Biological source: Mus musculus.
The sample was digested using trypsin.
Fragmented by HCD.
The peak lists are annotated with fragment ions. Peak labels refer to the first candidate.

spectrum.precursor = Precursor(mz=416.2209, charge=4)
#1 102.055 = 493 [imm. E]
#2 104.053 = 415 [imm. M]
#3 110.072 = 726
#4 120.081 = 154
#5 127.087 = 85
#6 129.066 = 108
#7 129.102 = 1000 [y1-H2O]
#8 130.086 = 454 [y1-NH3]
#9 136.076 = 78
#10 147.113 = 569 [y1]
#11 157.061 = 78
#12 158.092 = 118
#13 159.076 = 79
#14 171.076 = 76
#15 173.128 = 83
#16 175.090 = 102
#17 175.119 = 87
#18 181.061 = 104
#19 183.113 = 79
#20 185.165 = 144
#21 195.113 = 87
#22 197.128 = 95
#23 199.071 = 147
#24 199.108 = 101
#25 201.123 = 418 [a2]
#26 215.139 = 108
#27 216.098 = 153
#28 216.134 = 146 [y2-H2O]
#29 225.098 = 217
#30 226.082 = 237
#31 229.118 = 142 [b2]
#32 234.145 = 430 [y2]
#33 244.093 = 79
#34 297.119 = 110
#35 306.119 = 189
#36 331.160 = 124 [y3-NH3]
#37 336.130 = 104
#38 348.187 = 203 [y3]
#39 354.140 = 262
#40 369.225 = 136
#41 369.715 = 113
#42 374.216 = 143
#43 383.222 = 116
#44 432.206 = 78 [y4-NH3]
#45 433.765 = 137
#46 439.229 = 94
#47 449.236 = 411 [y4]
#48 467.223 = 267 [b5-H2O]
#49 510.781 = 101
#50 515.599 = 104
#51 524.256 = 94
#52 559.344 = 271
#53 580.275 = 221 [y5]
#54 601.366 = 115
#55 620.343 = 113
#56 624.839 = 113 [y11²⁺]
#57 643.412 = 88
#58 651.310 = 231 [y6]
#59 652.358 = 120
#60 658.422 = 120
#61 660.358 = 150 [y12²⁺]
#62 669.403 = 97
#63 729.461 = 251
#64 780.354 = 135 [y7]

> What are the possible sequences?
1) VENAARKLEAMTNSK (confidence 99%)